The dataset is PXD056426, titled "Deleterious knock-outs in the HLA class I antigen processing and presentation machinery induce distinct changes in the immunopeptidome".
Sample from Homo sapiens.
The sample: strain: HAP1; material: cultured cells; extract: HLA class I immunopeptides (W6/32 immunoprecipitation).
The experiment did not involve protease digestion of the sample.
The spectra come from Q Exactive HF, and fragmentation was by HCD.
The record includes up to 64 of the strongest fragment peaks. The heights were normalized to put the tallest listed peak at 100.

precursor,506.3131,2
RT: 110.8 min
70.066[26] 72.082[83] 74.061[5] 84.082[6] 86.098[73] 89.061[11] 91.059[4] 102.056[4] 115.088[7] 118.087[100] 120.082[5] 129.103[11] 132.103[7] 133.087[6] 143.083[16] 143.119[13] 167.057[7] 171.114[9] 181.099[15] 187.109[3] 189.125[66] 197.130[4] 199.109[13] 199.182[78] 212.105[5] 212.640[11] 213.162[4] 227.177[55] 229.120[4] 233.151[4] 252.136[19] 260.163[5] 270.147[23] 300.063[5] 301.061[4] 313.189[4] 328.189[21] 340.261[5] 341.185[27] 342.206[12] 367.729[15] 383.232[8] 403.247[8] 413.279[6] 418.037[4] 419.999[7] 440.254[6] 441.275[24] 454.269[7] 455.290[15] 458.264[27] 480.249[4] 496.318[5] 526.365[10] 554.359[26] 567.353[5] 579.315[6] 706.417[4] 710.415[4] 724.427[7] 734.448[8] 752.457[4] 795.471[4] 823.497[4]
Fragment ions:
| m/z | ion |
|---|---|
| 118.087 | y1 +V |
| 189.125 | y2 +A |
| 260.163 | y3 +A |
| 458.264 | y5 +PT |
| 227.177 | b2 +LL |
| 340.261 | b3 +L |
| 455.290 | b4 +D |
| 554.359 | b5 +V |
| 752.457 | b7 +PT |
| 823.497 | b8 +A |
| 171.114 | y2-H2O |
| 440.254 | y5-H2O |
| 734.448 | b7-H2O |
| 199.182 | a2 |
| 526.365 | a5 |
| 115.088 | internal AA-CO |
| 143.083 | internal AA |
| 181.099 | internal PT-H2O |
| 197.130 | internal VP |
| 199.109 | internal PT |
| 229.120 | internal LD |
| 252.136 | internal PTA-H2O |
| 270.147 | internal PTA |
| 328.189 | internal LDV |
| 341.185 | internal PTAA |
| 342.206 | internal LLD |
| 441.275 | internal LLDV |
| 70.066 | P immonium |
| 72.082 | V immonium |
| 74.061 | T immonium |
| 86.098 | L/I immonium |
Assignment: LLLDVPTAAV (prob. 0.99)
Modified residues: none
Chemical formula: C47H82N10O14
Calculated monoisotopic mass: 1010.6012 Da
Matched intensity: 79%
Protein: Gamma-interferon-inducible lysosomal thiol reductase (IFI30, P13284)
Residues: 15-24
Measured neutral mass: 1010.612 Da
Residues the ladder does not order: P6-T7